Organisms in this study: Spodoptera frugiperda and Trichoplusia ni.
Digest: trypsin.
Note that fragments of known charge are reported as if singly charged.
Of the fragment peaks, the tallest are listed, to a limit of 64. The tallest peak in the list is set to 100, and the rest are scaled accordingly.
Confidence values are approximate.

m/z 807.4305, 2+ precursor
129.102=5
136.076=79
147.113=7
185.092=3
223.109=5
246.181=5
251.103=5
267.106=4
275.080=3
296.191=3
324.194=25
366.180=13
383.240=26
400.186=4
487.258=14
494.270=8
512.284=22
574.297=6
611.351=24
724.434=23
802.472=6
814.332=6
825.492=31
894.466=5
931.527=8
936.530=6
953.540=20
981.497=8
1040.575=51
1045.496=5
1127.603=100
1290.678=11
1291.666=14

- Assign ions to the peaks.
  147.113 is y1 +K | 246.181 is y2 +V | 383.240 is y3 +H | 512.284 is y4 +E | 611.351 is y5 +V | 724.434 is y6 +L | 825.492 is y7 +T | 953.540 is y8 +Q | 1040.575 is y9 +S | 1127.603 is y10 +S | 1290.678 is y11 +Y | 324.194 is b3 +[Gln->pyro-Glu]-QVL | 487.258 is b4 +Y | 574.297 is b5 +S | 129.102 is y1-H2O | 494.270 is y4-H2O | 936.530 is y8-NH3 | 296.191 is a3 | 223.109 is internal YS-CO | 251.103 is internal YS | 366.180 is internal VEH | 136.076 is Y immonium

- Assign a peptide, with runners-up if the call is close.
  [Gln->pyro-Glu]-QVLYSSQTLVEHVK
Estimated probability: 99%

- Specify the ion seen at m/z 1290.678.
  Peak at m/z 1290.678, assigned y11: the last 11 residues (YSSQTLVEHVK), charge 1+.